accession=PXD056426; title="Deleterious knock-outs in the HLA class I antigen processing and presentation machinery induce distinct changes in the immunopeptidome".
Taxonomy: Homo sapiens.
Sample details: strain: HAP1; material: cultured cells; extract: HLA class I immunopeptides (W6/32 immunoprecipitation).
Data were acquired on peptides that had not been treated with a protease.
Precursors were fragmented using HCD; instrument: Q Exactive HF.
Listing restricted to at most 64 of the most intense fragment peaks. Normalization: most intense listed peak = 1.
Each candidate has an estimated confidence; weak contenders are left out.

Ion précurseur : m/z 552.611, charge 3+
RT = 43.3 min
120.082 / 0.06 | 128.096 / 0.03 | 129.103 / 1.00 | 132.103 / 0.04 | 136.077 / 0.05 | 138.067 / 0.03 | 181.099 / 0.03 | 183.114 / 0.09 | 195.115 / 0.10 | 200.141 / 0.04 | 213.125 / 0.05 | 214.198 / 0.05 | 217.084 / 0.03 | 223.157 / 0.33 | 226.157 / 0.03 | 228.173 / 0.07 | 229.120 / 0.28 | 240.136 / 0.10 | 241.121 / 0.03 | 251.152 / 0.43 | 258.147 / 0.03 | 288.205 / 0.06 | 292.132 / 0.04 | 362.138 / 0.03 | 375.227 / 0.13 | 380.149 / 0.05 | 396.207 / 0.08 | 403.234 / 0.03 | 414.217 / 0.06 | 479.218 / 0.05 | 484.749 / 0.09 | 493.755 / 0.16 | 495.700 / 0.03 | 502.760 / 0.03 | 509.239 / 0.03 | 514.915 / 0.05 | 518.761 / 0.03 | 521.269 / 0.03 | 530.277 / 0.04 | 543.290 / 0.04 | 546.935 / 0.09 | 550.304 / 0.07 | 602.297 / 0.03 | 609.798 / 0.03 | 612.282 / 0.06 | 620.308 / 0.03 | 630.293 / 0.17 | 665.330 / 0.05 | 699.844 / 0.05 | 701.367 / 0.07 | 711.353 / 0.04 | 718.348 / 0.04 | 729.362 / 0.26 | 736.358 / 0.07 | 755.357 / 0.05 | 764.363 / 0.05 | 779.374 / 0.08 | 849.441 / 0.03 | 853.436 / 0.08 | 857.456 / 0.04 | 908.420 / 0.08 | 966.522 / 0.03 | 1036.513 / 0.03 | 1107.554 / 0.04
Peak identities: y_1+ +L at 132.103, y_2+ +R at 288.205, y_3+ +D at 403.234, y_4+ +F at 550.304, y_5+ +D at 665.330, y_6+ +N at 779.374, y_7+ +E at 908.420, y_8+ +K at 1036.513, y_8++ at 518.761, y_9+ +A at 1107.554, y_11++ +YQ at 699.844, y_12++ +E at 764.363, b_2+ +KE at 258.147, b_5+ +YQA at 620.308, y_10-NH3++ at 609.798, y_12-H2O++ at 755.357, b_2-H2O+ at 240.136, b_2-NH3+ at 241.121, b_5-H2O+ at 602.297, precursor-NH3+++ at 546.935, Imm-F at 120.082, Imm-Y at 136.077
Proposed sequence: KEYQAKENDFDRL
Est. probability: 0.99
Modified residues: none
Monoisotopic mass: 1654.7951 Da
Organism: Homo sapiens
Residues the ladder does not order: Y3-Q4
Probable co-eluting peptide: HLYSEVKEV, charge 2, m/z 552.30; its peaks: b_2+ at 251.152, y_3+ at 375.227, b_3+ at 414.217, b_5+ at 630.293, b_6+ at 729.362, y_7+ at 853.436, b_7+ at 857.456, y_8+ at 966.522